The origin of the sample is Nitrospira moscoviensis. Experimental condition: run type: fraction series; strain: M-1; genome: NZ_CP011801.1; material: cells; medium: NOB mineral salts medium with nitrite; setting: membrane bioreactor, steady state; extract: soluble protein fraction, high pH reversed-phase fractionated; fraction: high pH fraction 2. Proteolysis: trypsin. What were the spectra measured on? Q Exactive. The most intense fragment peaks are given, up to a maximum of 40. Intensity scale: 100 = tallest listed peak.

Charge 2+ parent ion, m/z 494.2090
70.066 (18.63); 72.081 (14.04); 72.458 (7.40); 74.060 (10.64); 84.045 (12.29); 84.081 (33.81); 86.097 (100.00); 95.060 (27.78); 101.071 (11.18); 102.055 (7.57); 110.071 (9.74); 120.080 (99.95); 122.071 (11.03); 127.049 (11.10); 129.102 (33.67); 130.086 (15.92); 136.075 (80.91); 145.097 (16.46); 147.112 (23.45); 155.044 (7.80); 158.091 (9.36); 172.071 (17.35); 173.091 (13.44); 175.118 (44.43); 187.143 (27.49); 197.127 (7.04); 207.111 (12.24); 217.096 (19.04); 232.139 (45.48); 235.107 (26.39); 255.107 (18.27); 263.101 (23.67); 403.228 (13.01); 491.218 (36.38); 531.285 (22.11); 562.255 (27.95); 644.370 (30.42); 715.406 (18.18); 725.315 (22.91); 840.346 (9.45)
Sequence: FDYASGDGR (prob. 99%)
PTMs: none
Elemental formula: C42H58N12O16
Theoretical neutral mass: 986.4094 Da
Matched intensity: 43%
Bond coverage: 6 of 8
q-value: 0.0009
Protein's organism: Nitrospira moscoviensis
Observed mass: 986.403 Da
Order not shown by the fragments: S5-D7
Ions assigned:
* 120.080 = immonium F
* 136.075 = immonium Y
* 158.091 = y1-NH3+
* 175.118 = y1+
* 232.139 = y2+
* 235.107 = a2+
* 263.101 = b2+
* 491.218 = y5+
* 562.255 = y6+
* 725.315 = y7+
* 840.346 = y8+